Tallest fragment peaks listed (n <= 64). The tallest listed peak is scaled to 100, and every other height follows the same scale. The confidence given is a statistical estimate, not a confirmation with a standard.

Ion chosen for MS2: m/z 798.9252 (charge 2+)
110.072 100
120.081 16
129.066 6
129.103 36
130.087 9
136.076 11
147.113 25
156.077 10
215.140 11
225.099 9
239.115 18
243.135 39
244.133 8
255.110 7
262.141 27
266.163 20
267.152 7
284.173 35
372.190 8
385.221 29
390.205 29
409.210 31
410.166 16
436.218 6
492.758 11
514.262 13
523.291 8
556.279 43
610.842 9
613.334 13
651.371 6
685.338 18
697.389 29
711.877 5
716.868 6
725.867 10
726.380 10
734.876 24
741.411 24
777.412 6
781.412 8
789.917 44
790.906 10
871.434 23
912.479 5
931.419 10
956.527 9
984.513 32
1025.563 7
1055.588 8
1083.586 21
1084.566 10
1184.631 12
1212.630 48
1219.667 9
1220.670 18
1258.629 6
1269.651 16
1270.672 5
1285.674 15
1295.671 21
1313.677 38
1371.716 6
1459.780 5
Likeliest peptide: DRNSVIDAIVETHK - 99%
Mods: none
Formula: C67H113N21O24
Mass error: +5.7 ppm
Bond coverage: 9 of 13
Protein's organism: Saccharomyces cerevisiae
Neutral mass: 1595.836 Da
Identified fragments: {"147.113": "y1", "284.173": "y2", "385.221": "y3", "514.262": "y4", "613.334": "y5", "912.479": "y8", "1025.563": "y9", "741.411": "y13^2+", "871.434": "b8", "436.218": "b8^2+", "984.513": "b9", "492.758": "b9^2+", "1083.586": "b10", "1212.630": "b11", "1313.677": "b12", "725.867": "b13^2+", "129.103": "y1-H2O", "130.087": "y1-NH3", "266.163": "y2-H2O", "255.110": "b2-NH3", "1295.671": "b12-H2O", "716.868": "b13-H2O^2+", "1055.588": "a10", "1184.631": "a11", "1285.674": "a12", "789.917": "prec-H2O^2+", "239.115": "internal-TH", "110.072": "immonium H"}

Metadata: In terms of species, the sample is from Saccharomyces cerevisiae. Experimental condition: material: mitochondria; genotype: fmp40 deletion; method: Orbitrap Exploris 480, DDA positive mode. Protein cleavage by trypsin. Fragmentation was carried out by HCD.